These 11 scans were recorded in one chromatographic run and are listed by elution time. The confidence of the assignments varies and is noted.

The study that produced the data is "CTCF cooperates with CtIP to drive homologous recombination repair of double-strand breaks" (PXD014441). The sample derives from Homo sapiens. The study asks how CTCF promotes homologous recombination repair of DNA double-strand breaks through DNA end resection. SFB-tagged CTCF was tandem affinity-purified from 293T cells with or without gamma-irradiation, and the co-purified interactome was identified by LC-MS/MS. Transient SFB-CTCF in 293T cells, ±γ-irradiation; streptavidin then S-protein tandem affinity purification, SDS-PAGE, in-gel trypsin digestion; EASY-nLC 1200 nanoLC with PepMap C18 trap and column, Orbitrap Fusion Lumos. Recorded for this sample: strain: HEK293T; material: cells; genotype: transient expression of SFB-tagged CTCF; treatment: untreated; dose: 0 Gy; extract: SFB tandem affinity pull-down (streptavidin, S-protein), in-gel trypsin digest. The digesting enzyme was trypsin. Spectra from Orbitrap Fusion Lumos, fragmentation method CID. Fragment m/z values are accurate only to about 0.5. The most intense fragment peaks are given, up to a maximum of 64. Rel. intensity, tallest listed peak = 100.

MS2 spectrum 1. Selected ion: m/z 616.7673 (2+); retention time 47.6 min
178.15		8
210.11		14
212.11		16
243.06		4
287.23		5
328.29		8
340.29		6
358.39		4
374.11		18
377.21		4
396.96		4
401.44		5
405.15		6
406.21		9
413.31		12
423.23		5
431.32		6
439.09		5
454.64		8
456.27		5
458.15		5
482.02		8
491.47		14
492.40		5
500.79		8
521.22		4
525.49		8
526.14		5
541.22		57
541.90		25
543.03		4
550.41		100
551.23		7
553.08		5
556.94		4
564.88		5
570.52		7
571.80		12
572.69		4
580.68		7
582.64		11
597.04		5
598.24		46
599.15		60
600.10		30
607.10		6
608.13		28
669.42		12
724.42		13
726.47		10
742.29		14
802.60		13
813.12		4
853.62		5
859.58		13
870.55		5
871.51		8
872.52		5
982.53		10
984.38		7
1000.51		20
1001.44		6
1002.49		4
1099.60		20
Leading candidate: (fo)-GGSGSGPTIEEVD
P(correct): 0.80
Peak identities: y4 491.47; y7 802.60; y8 859.58; b4 287.23; b5 374.11; b6 431.32; b9 742.29; b10 871.51; b11 1000.51; b12 1099.60; b3-H2O 212.11; b6-H2O 413.31; b9-H2O 724.42; b11-H2O 982.53; precursor-H2O^2 608.13; y4+i 492.40; b10+i 872.52; b11+i 1001.44

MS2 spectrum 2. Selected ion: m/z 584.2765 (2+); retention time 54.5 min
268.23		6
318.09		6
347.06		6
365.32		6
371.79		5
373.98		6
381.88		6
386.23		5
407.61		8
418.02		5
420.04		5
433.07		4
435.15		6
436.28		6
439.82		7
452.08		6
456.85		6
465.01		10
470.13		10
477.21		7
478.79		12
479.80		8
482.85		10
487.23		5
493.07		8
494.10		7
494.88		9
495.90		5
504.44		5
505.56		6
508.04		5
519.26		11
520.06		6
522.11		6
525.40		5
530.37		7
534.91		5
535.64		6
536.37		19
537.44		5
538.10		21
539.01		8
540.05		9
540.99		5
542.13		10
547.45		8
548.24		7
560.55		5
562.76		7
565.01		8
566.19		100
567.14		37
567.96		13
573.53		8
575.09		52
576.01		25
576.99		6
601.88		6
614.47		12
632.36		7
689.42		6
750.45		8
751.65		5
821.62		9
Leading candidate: (fo)-GC(cam)TATLGNFAK
P(correct): 0.85
Protein's organism: Homo sapiens
Peak identities: y3 365.32; y5 536.37; y7 750.45; y8 821.62; y10^2 542.13; b3 347.06; b5 519.26; b7 689.42; precursor-H2O^2 575.09; y5+i 537.44

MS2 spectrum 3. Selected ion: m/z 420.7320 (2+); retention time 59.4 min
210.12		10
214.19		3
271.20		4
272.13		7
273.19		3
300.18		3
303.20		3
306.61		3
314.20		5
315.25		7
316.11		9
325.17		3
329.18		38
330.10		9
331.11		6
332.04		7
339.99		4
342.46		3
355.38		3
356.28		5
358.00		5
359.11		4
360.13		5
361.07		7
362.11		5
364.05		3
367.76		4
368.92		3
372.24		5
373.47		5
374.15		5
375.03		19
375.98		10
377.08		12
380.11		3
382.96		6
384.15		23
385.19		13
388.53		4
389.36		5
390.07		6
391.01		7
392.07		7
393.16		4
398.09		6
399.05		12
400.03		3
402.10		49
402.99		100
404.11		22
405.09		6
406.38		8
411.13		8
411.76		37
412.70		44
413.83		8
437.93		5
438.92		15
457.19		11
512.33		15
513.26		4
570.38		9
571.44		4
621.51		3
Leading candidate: (fo)-LELQGPR
P(correct): 0.90
Peak identities: y2 272.13; y3 329.18; y4 457.19; y5 570.38; b2 271.20; b3 384.15; b4 512.33; a3 356.28; precursor-H2O^2 411.76; precursor-NH3^2 412.70; b4+i 513.26; y5+i 571.44

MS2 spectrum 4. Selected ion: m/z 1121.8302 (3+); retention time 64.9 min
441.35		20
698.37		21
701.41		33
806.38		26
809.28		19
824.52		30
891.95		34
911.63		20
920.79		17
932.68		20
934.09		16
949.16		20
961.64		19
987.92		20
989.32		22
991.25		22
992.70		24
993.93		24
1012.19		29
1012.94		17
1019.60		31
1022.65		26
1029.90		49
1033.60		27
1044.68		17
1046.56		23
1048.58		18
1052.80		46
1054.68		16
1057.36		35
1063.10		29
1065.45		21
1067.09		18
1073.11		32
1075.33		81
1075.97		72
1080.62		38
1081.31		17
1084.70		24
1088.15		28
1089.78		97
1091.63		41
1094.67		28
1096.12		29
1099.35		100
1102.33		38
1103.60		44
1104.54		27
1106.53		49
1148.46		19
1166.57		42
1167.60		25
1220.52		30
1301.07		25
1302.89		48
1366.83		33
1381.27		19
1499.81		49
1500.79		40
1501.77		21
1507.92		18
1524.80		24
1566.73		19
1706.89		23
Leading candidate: none found

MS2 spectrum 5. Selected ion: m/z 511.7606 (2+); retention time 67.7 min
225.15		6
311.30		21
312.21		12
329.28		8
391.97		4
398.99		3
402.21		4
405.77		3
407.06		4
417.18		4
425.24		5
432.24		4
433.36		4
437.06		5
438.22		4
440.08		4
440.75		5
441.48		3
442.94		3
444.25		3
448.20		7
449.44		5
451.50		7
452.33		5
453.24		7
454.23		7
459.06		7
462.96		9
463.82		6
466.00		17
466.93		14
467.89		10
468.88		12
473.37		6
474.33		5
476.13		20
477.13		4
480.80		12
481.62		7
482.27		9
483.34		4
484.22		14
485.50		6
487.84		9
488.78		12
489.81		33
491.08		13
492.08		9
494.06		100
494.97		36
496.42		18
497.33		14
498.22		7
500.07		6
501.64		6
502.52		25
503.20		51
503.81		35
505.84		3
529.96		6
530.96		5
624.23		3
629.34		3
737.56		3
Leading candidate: no confident match

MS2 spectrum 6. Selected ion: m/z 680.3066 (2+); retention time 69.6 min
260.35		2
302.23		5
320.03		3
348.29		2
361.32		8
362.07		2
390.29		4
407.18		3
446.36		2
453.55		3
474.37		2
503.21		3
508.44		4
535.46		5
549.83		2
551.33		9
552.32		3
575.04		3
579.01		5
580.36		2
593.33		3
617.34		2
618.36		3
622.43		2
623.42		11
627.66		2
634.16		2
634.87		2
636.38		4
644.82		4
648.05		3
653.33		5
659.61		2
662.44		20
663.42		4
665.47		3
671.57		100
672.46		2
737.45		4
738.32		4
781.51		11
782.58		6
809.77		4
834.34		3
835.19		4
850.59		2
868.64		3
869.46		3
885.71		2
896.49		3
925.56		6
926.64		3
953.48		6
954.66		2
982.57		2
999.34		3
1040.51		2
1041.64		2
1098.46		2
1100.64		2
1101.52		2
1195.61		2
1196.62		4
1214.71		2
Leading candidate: no confident match

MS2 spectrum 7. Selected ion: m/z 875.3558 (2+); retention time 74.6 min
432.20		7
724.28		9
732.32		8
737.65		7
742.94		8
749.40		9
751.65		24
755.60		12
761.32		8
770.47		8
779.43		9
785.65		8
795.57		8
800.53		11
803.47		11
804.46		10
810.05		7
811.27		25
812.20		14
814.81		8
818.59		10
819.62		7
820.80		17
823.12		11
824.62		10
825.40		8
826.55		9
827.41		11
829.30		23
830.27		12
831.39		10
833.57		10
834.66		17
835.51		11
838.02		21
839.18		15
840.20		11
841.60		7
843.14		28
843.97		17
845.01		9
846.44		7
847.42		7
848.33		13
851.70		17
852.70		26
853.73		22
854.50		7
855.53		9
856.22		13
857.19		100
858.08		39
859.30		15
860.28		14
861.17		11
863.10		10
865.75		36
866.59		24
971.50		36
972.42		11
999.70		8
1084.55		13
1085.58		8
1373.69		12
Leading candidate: TFQC(cam)ELC(cam)SYT(fo)C(cam)PR
P(correct): 0.35
Peak identities: y3 432.20; y5 724.28; y6 811.27; y7 971.50; y8 1084.55; y10 1373.69; y11^2 751.65; b6 779.43; b6-H2O 761.32; y6+i 812.20; y7+i 972.42; y8+i 1085.58

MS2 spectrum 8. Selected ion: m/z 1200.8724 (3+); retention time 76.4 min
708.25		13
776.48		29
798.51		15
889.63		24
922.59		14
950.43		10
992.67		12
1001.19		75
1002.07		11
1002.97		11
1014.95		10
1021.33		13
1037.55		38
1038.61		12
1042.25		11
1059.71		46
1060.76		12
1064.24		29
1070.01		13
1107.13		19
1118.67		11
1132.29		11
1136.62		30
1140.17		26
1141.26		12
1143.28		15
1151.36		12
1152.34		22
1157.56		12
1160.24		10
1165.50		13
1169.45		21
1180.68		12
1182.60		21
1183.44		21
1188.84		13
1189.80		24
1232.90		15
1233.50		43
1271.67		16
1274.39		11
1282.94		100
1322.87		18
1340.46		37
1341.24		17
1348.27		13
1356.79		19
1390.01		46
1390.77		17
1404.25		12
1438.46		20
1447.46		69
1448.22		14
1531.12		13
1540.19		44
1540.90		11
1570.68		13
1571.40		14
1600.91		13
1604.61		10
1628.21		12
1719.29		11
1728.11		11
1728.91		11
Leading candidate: YTEEGKDVDVSVYDFEEEQQEGLLSEVNAEK plus a sodium ion in place of a proton (+21.982 Da), site not determined
P(correct): 0.90
Protein's organism: Homo sapiens
Peak identities: y7 776.48; y8 889.63; y10 1059.71; y11 1188.84; y14^2 798.51; y17^2 1001.19; y19^2 1140.17; y20^2 1189.80; y21^2 1233.50; y22^2 1282.94; y23^2 1340.46; y24^2 1390.01; y25^2 1447.46; y27^2 1540.19; y28^2 1604.61; b8 922.59; b9 1037.55; b10 1136.62; b12 1322.87; b14 1600.91; b19^2 1143.28; b21^2 1271.67; b23^2 1356.79; b30^2 1728.11; b24-H2O^2 1404.25; b18-H2O^2 or y28^3 1070.01; b9+i 1038.61; y10+i 1060.76

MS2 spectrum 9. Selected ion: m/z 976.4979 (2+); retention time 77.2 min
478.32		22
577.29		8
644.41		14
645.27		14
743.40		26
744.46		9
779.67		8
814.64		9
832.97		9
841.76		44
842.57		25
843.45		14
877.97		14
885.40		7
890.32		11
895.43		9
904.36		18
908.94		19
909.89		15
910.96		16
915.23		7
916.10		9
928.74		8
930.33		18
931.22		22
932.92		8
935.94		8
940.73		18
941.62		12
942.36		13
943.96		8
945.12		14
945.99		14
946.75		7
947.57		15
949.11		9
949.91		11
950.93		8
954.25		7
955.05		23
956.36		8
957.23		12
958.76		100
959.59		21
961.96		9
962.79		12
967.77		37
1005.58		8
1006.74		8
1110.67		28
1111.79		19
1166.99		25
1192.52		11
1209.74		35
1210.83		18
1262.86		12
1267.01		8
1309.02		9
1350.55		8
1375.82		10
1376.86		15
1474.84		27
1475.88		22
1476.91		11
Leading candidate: (fo)-ELPEFVVYQEIVETTK
P(correct): 0.90
Protein's organism: Homo sapiens
Peak identities: y4 478.32; y5 577.29; y8 947.57; y9 1110.67; y10 1209.74; y14^2 841.76; b5 644.41; b6 743.40; b8 1005.58; b11 1375.82; b12 1474.84; precursor-H2O^2 967.77; b6+i 744.46; y9+i 1111.79; y10+i 1210.83; b12+i 1475.88

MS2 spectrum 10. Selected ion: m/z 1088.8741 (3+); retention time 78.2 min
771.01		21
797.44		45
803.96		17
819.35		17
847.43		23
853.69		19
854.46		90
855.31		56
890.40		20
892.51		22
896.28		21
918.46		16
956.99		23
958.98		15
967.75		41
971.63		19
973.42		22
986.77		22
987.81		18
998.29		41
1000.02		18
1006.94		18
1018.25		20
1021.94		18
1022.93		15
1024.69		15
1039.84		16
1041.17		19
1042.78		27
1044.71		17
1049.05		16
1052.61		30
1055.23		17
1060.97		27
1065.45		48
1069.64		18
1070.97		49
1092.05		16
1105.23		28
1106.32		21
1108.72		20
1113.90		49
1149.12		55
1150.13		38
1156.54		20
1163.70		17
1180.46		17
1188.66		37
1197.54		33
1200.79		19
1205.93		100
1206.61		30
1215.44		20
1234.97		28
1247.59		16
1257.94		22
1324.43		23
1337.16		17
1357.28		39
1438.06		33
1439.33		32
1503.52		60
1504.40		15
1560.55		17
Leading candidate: SAN(deam)YC(cam)HTSQGDPIGLILLGEVALGNMYELK
P(correct): 0.30
Lower-ranked matches: SANYC(cam)HTSQGDPIGLILLGEVALGNMYELK at M+1 0.20; SANYC(cam)HTSQ(deam)GDPIGLILLGEVALGNMYELK 0.15
Peak identities for the first candidate: y6 797.44; y7 854.46; y8 967.75; y25^3 890.40; y27^3 998.29; b18^2 971.63; b19^2 1000.02; b21^2 1113.90; b23^2 1205.93; b24^2 1234.97; b26^2 1357.28; b28^2 1503.52; b21-H2O^2 1105.23; y7+i 855.31

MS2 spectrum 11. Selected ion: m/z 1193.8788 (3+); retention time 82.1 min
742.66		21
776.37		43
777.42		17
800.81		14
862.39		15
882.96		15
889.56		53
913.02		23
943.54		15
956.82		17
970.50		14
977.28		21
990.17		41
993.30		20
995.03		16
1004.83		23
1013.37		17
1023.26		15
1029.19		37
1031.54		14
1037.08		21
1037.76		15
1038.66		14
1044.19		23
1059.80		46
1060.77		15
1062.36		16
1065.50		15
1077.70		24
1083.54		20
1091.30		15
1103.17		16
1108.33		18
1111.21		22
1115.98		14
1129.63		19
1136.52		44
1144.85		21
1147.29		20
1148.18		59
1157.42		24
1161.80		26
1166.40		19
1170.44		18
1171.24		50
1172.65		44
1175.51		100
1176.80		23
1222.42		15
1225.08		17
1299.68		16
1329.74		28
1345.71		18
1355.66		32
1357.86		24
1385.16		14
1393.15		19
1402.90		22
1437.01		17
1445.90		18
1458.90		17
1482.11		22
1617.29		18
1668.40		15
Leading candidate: YTEEGKDVDVSVYDFEEEQQEGLLSEVNAEK at M+1
P(correct): 0.40
Lower-ranked matches: YTEEGKDVDVSVYDFEEEQ(deam)QEGLLSEVNAEK 0.10; YTEEGKDVDVSVYDFEEEQQ(deam)EGLLSEVNAEK 0.10
Peak identities for the first candidate: y7 776.37; y8 889.56; y10 1059.80; y17^2 990.17; y21^2 1222.42; b10 1136.52; b23^2 1345.71; b25^2 1445.90; y12-NH3 1299.68; y7+i 777.42; y10+i 1060.77